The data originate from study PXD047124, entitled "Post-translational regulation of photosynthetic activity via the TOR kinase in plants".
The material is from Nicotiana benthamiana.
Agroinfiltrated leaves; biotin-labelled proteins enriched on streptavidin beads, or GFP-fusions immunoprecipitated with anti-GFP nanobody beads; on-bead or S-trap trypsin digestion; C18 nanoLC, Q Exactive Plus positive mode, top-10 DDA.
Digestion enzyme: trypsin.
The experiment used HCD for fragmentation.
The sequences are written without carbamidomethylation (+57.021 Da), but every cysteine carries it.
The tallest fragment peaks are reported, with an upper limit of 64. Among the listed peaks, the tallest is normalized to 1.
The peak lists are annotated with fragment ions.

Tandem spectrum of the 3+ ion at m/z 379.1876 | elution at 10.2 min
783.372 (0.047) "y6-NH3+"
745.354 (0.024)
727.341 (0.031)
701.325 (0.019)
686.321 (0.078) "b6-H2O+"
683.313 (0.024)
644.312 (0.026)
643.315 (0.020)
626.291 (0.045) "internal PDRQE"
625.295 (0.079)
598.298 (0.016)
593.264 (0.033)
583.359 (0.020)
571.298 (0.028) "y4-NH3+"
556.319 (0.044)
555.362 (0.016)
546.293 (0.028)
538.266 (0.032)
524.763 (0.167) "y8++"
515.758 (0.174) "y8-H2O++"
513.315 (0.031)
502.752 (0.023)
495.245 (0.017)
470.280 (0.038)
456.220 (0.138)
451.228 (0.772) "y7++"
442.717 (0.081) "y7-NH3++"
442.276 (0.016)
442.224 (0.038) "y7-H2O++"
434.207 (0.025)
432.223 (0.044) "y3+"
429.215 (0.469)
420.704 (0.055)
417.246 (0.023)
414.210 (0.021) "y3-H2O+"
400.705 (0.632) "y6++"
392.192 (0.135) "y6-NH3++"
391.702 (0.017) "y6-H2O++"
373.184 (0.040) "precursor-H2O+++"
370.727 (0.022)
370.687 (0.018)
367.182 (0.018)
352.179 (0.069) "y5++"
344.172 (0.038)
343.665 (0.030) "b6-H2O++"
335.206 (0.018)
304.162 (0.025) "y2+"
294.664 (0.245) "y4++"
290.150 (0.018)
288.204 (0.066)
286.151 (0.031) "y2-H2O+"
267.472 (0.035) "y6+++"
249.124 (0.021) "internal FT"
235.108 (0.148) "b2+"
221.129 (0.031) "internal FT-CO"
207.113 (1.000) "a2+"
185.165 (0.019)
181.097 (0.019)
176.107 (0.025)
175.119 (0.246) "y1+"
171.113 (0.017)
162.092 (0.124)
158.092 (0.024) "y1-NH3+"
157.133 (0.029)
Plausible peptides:
#1 SFTPDRQER (99%)
PTMs: none
Formula: C47H74N16O17
Theoretical neutral mass: 1134.5418 Da
Mass error: -0.7 ppm
Share of listed intensity explained: 72%